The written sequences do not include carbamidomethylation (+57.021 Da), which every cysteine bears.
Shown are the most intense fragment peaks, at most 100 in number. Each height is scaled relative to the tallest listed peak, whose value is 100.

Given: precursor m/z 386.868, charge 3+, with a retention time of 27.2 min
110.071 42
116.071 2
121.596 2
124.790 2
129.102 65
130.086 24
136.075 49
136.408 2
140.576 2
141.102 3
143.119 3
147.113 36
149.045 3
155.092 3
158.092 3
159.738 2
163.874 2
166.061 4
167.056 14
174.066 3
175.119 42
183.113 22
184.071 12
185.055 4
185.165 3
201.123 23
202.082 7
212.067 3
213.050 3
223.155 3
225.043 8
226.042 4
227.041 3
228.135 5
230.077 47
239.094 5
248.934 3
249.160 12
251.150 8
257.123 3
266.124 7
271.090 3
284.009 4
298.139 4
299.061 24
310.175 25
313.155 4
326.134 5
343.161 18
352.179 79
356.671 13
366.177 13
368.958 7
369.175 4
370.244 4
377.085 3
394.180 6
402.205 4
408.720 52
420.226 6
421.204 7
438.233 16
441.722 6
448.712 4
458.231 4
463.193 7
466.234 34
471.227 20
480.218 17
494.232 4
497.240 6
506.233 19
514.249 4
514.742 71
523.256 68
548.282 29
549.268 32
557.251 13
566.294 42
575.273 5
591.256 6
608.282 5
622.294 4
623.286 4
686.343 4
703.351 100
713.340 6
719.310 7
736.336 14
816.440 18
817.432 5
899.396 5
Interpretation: LNDIHQQYK
How sure: very high
Alternative assignments: none in contention
Modifications: none | Intensity explained: 69% | Protein's organism: Homo sapiens | Observed mass: 1157.582 Da | Stretches of unproven order: none
Matched peaks: y_5 703.351, y_5^2 352.179, y_8-NH3^2 514.742, y_8^2 523.256, y_1-H2O 129.102, y_6^2 408.720, Y immonium 136.075, int ND 230.077, y_4 566.294, H immonium 110.071, y_1 147.113, y_7^2 466.234, y_4-NH3 549.268, y_4-H2O 548.282, y_2 310.175, y_1-NH3 130.086, y_6 816.440, b_3 343.161, int NDIH 480.218, y_3 438.233, int DIH 366.177, int IH 251.150, int HQ 266.124, int ND-CO 202.082, y_3-NH3 421.204, y_3-H2O 420.226, int HQQ 394.180, b_3-NH3 326.134, b_2 228.135, int DIHQ 494.232, y_8-H2O^2 514.249, int QQ 257.123, int IH-CO 223.155

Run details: This one is from Homo sapiens. Fragmentation method: HCD.